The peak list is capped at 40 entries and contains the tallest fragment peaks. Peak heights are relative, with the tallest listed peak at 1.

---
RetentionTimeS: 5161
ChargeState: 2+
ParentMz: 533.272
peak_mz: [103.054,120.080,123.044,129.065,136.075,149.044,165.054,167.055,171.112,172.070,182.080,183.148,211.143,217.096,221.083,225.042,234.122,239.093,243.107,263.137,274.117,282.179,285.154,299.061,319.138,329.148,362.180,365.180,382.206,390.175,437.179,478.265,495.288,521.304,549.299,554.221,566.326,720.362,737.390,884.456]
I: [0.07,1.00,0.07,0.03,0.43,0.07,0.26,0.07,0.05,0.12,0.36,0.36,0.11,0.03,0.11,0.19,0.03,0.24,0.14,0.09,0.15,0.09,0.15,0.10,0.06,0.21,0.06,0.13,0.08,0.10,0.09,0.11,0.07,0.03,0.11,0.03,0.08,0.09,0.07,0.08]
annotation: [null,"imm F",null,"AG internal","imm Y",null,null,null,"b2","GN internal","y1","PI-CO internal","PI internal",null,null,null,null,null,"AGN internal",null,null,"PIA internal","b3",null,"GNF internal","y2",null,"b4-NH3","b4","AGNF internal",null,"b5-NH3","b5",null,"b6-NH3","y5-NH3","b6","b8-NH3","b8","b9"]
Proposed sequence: LGNPIAGNFY
Est. probability: 0.99
Modifications: none
Chemical formula: C50H72N12O14
Theoretical neutral mass: 1064.5291 Da
Bonds covered: 7 of 9
From protein: Bm3952, isoform b (Bm1_41005, A0A0H5SCA5)
Protein positions: 204-213
Species: Brugia malayi
Peptide ends: one end was not made by the enzyme

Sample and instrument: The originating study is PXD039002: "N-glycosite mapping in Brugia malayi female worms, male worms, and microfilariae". Sample species: Brugia malayi. Recorded for this sample: material: whole worms; time: adult female; treatment: PNGase F deglycosylation in 18O water; extract: total tryptic peptides (no enrichment). Enzymatic digestion was performed using trypsin. Run on Q Exactive, fragmented with HCD.